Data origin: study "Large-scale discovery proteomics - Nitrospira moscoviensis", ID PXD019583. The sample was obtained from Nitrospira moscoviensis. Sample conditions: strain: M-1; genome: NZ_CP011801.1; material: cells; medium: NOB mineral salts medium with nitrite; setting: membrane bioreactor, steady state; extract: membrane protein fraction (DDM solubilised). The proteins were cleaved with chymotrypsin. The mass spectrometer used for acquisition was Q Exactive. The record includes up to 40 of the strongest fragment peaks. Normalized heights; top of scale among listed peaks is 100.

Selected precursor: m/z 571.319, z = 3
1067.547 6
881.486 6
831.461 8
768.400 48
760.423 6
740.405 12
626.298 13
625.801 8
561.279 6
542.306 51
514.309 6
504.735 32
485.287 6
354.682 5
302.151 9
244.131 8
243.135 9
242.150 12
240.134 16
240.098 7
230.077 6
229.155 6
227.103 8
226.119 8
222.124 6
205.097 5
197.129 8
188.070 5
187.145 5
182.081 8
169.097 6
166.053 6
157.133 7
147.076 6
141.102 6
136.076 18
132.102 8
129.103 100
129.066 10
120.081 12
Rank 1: RQLSGPELADKEKQL
How sure: 99%
Other contenders: none
Molecular formula: C73H126N22O25
Theoretical neutral mass: 1710.9264 Da
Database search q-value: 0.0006
From protein: Large ribosomal subunit protein uL29 (rpmC, A0A0K2GAK8)
Residues: 9-23
Protein's organism: Nitrospira moscoviensis
Peak assignments: 132.102 -> y1; 760.423 -> y6; 831.461 -> y7; 485.287 -> b4; 542.306 -> b5; 768.400 -> b7; 881.486 -> b8; 1067.547 -> b10; 242.150 -> y2-H2O; 243.135 -> y2-NH3; 514.309 -> a5; 740.405 -> a7